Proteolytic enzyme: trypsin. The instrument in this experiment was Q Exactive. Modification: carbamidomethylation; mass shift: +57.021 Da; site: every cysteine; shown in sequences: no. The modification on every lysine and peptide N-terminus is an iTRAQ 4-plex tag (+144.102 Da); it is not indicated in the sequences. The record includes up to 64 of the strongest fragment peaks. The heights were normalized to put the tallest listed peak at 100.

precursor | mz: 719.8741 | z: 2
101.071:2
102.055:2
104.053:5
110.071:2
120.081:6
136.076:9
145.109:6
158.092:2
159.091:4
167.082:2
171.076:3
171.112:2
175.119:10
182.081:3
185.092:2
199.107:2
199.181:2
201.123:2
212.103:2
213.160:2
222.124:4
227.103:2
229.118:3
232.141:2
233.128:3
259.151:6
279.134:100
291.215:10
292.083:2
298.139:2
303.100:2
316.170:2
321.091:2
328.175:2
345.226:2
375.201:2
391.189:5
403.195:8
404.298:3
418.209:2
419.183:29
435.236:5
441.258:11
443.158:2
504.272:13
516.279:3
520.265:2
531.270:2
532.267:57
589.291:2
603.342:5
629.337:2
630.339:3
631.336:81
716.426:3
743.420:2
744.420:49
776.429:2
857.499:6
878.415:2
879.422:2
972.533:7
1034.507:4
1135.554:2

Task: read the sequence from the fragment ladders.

Taking the precursor at m/z 719.8741 with its charge of 2+, we get a neutral mass of 1437.734 Da.

b series | from N-terminus | start H+ (1.007):
b1 259.151: +258.144 = N with the terminal +144.10
b2 419.183: +160.032 = C(+57.02)
b3 532.267: +113.084 = L/I
b4 631.336: +99.069 = V
b5 744.420: +113.084 = L/I
b6 857.499: +113.079 = L/I
b7 972.533: +115.034 = D
Subtract the last b ion from the whole peptide (MH+, less water): 448.20 = an unassigned stretch

That gives NCLVLLD(448.20 Da); these steps do not settle the rest. I and L are not distinguished.

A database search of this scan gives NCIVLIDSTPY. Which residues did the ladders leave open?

448.20: STPY, 448.196 by calculation
Total: 1437.730 Da calculated, 1437.734 Da from the precursor.

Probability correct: 0.99
Explained peaks:
imm Y	136.076
intact tag	145.109
int. TP-CO	171.112
y1	182.081
int. TP	199.107
int. ID-CO	201.123
int. IV	213.160
int. ID	229.118
b1	259.151
y2	279.134
a2	391.189
b2	419.183
a3	504.272
b3	532.267
a4	603.342
b4	631.336
a5	716.426
b5	744.420
b6	857.499
b7	972.533